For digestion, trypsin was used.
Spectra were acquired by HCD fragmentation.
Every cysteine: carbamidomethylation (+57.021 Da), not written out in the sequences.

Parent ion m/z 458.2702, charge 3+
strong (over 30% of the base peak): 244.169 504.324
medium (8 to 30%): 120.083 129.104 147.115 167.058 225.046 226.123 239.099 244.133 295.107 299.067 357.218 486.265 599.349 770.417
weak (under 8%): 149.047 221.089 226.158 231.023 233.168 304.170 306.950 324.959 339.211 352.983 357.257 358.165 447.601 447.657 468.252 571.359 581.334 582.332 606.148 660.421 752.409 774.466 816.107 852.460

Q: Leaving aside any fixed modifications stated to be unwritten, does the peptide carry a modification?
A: Nope.

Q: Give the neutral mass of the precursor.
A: Using (m/z − 1.00728) × 3, the mass is 1371.789 Da.

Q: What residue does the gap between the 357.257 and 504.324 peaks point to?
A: Observed 147.067, residue mass 147.068, matched to phenylalanine (F).

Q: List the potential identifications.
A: {"KDIEINGVFIPK": "99%"}

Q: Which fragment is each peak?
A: immonium F 120.08 | y1-H2O 129.10 | y1 147.12 | b2-H2O 226.12 | y2-H2O 226.16 | b2 244.13 | y2 244.17 | int GVF 304.17 | b3-H2O 339.21 | b3 357.22 | y3 357.26 | int DIE 358.17 | b4-H2O 468.25 | b4 486.27 | y4 504.32 | b5-H2O 581.33 | b5 599.35 | y6 660.42 | b7-H2O 752.41 | b7 770.42 | y7 774.47 | b8-NH3 852.46

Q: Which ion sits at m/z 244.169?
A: That's y2 at m/z 244.169, in other words the last 2 residues (PK), charge 1+.